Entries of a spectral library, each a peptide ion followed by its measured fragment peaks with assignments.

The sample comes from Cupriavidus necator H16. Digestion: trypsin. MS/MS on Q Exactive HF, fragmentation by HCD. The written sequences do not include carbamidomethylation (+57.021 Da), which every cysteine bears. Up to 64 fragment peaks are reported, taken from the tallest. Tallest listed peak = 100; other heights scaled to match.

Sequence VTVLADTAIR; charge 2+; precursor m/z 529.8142
#1 86.097[100] Imm-L/I
#2 646.352[91] y(6)
#3 759.436[87] y(7)
#4 173.129[61] a(2)
#5 201.124[53] b(2)
#6 282.181[53] b(3)-H2O
#7 858.505[52] y(8)
#8 183.113[36] b(2)-H2O
#9 575.315[35] y(5)
#10 460.287[30] y(4)
#11 185.165[25] int VL-CO
#12 129.102[24]
#13 120.081[23]
#14 175.119[16] y(1)
#15 213.160[16] int VL
#16 84.081[14]
#17 84.045[13]
#18 110.072[13]
#19 166.087[12]
#20 128.107[12]
#21 136.076[11]
#22 147.113[10]
#23 959.553[10] y(9)
#24 300.192[9] b(3)
#25 102.055[9]
#26 187.144[9]
#27 101.071[8]
#28 260.197[8]
#29 157.134[7] int LA-CO
#30 215.139[7]
#31 505.261[6]
#32 74.061[6] Imm-T
#33 803.430[6]
#34 827.401[6]
#35 669.396[6]
#36 155.118[6]
#37 802.434[6]
#38 159.092[5]
#39 314.208[5] int TVL
#40 237.160[5]
#41 201.087[5]
#42 130.086[5]
#43 210.757[4]
#44 359.204[4]
#45 234.145[4]
#46 171.113[4]
#47 197.129[4]
#48 185.129[4] int LA
#49 159.113[4]
#50 385.245[4] int TVLA
#51 347.229[4]
#52 541.334[4]
#53 689.381[4]
#54 300.155[3] int LAD
#55 359.240[3] y(3)
#56 217.082[3] int DT
#57 143.118[3]
#58 189.087[3] int DT-CO
#59 387.151[3]
#60 463.738[3]
#61 840.500[3] y(8)-H2O
#62 446.261[3]
#63 187.108[3]
#64 275.208[3]
Posterior probability: 99%

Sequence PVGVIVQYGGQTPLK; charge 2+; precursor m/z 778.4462
#1 353.219[100] b(4)
#2 1090.590[91] y(10)
#3 169.134[83] a(2)
#4 325.224[78] a(4)
#5 1203.674[70] y(11)
#6 254.150[68] b(3)
#7 1359.764[53] y(13)
#8 863.462[53] y(8)
#9 991.522[51] y(9)
#10 466.303[50] b(5)
#11 197.129[49] b(2)
#12 700.400[42] y(7)
#13 357.250[37] y(3)
#14 859.395[27]
#15 974.495[24] y(9)-NH3
#16 565.371[16] b(6)
#17 438.307[15] a(5)
#18 649.804[15]
#19 458.297[14] y(4)
#20 270.181[14] int GVI
#21 958.463[14]
#22 369.250[13] int VGVI
#23 1298.603[13]
#24 730.353[11]
#25 147.113[10] y(1)
#26 341.145[9]
#27 973.513[9] y(9)-H2O
#28 129.102[8] y(1)-H2O
#29 143.118[8]
#30 583.285[8]
#31 693.320[7]
#32 136.076[7] Imm-Y
#33 171.113[7]
#34 643.380[7] y(6)
#35 1302.740[7] y(12)
#36 693.427[7] b(7)
#37 1086.524[6]
#38 420.219[6]
#39 1201.547[6]
#40 367.234[5]
#41 211.144[5] int PL
#42 341.219[5] int IVQ
#43 537.377[5] a(6)
#44 256.166[5] int VGV
#45 341.255[5]
#46 1186.650[5] y(11)-NH3
#47 1458.828[5] y(14)
#48 157.097[4] int VG
#49 1073.568[4] y(10)-NH3
#50 847.433[4]
#51 213.087[4]
#52 339.239[4] y(3)-H2O
#53 258.145[4]
#54 319.173[4]
#55 618.255[4]
#56 130.087[4] y(1)-NH3
#57 452.288[4]
#58 379.234[4]
#59 1342.744[4] y(13)-NH3
#60 1385.635[4]
#61 228.135[4] int VQ
#62 185.092[4]
#63 734.347[3]
#64 183.150[3] int PL-CO
Posterior probability: 99%